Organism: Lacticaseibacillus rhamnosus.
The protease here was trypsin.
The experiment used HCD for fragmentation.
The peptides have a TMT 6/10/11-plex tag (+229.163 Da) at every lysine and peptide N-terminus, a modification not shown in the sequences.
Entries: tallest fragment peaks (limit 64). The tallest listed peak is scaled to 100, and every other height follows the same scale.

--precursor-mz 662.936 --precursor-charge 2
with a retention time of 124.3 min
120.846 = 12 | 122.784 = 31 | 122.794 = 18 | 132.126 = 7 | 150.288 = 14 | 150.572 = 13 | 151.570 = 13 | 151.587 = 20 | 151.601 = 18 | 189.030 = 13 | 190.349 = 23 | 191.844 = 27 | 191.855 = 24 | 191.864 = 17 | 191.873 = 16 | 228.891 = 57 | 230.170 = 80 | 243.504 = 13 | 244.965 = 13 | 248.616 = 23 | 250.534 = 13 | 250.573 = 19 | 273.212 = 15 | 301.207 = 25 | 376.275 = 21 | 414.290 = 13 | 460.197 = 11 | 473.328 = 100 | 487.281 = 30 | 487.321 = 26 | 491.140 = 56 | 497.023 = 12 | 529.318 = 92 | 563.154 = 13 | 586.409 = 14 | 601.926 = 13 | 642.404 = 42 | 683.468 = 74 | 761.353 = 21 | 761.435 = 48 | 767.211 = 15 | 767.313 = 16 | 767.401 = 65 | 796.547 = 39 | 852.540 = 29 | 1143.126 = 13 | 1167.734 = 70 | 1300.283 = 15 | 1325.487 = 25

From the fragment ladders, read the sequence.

From precursor m/z 662.936 and charge 2+, the neutral mass comes to 1323.857 Da.

y ions: C-terminus first, starting mass water plus a proton (19.018):
y1 376.275: +357.257 = K(+229.16)
y2 473.328: +97.053 = P
y3 586.409: +113.081 = L/I
y4 683.468: +97.059 = P
y5 796.547: +113.079 = L/I
Final y -> MH+: 528.32 = possibly L/I + W, after taking off the terminal +229.16

Here is the b series, read from the N-terminus and starting from a proton (1.007):
b1 301.207: +300.200 = A with the terminal +229.16
b2 414.290: +113.083 = L/I
b3 529.318: +115.028 = D
b4 642.404: +113.086 = L/I
b6 852.540: +210.136 = possibly L/I + P
Mass difference, last b ion to MH+ minus H2O: 454.31 = possibly K(+229.16) + P

The matched sequence, ALDLPLPK, has a theoretical mass of 1323.853 Da. These steps cannot tell L from I.

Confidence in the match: 0.99
Peak identities:
m/z 376.275: y1+
m/z 473.328: y2+
m/z 586.409: y3+
m/z 683.468: y4+
m/z 796.547: y5+
m/z 301.207: b1+
m/z 414.290: b2+
m/z 529.318: b3+
m/z 642.404: b4+
m/z 852.540: b6+
m/z 273.212: a1+
m/z 230.170: cleaved tag